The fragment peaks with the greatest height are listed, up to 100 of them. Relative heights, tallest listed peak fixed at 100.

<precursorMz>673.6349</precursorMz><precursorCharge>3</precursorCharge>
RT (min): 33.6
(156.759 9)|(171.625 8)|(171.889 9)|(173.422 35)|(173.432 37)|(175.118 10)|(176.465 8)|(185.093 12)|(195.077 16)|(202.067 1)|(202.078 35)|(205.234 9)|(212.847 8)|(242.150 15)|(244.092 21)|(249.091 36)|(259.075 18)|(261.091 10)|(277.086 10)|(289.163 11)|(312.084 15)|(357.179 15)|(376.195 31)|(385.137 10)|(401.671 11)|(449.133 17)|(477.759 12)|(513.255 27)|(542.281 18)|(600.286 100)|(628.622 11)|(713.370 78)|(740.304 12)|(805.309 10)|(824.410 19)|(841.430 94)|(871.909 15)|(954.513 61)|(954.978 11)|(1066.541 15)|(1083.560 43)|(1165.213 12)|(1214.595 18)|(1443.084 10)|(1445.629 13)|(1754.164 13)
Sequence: M[Oxidation]EGDLNEMEIQLSHSNR, 99%
Modifications: oxidation on M1; Elemental formula: C80H131N25O32S2; Calculated mass: 2017.8833 Da; Error: -0.2 ppm; Cleavages seen: 12 of 16; Neutral mass: 2017.883 Da
What each peak is:
175.118  y1
289.163  y2
376.195  y3
513.255  y4
600.286  y5
713.370  y6
841.430  y7
954.513  y8
477.759  y8++
1083.560  y9
542.281  y9++
1214.595  y10
871.909  y15++
277.086  b2
449.133  b4
805.309  b7
824.410  y7-NH3
1066.541  y9-NH3
259.075  b2-H2O
385.137  b4-CH4SO
249.091  a2
242.150  int. IQ
244.092  int. NE
261.091  int. EM
357.179  int. LNE

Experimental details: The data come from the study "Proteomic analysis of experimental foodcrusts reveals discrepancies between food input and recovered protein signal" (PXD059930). The protease used was trypsin. Note that the data were acquired on Orbitrap Fusion with HCD fragmentation.